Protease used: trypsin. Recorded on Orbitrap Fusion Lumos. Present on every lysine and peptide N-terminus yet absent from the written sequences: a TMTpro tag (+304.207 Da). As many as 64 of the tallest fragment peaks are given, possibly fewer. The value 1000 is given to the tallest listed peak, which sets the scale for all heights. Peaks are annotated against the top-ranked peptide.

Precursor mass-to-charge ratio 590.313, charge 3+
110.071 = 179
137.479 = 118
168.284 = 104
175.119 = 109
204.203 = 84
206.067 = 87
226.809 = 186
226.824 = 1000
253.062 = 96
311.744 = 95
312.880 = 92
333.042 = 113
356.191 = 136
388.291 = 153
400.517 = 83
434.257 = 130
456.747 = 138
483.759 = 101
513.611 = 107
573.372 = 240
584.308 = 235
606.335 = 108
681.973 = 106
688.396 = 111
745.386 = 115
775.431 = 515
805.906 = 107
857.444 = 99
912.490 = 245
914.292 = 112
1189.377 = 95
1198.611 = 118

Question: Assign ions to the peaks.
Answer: 175.119 is y1 +R; 573.372 is y5; 688.396 is y6 +D; 775.431 is y7 +S; 912.490 is y8 +H; 456.747 is y8^2; 1198.611 is y11 +GTQ; 434.257 is b1 +E; 857.444 is b5; 356.191 is b4-H2O^2; 584.308 is precursor-H2O^3; 110.071 is Imm-H

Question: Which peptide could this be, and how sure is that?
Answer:
1. EHGTQHSDAILTR - high, 99%